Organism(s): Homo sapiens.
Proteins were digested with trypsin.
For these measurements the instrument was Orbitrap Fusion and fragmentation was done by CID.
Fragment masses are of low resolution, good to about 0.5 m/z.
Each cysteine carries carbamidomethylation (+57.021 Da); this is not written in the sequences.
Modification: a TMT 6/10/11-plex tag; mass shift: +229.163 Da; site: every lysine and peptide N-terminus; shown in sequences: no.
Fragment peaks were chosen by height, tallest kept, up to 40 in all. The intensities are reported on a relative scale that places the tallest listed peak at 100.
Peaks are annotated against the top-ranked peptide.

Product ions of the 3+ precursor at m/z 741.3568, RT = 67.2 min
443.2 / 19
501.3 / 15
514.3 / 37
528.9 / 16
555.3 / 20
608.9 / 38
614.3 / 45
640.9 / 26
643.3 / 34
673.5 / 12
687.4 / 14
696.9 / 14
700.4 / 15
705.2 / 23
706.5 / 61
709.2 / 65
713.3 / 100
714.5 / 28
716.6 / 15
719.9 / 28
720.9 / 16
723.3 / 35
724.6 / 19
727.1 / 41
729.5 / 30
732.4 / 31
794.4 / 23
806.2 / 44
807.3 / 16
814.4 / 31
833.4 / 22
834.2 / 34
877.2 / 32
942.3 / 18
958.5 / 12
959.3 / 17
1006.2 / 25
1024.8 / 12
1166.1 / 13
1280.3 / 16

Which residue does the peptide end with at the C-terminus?
R = arginine.

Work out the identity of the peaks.
443.2: y3 +HMR; 514.3: y4 +A; 643.3: y5 +E; 806.2: y6 +Y; 877.2: y7 +A; 1006.2: y8 +E; 1280.3: y10 +NC; 640.9: y10^2; 705.2: y11^2 +Q; 501.3: b3 +AAE; 614.3: b4 +L; 713.3: b5 +V; 814.4: b6 +T; 942.3: b7 +Q; 528.9: b8^2 +N; 608.9: b9^2 +C; 673.5: b10^2 +E; 709.2: b11^2 +A; 959.3: b15^2; 1024.8: b16^2 +M; 714.5: b5 M+1; 807.3: y6 M+1

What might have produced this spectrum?
AAELVTQNCEAYEAHMR - 0.99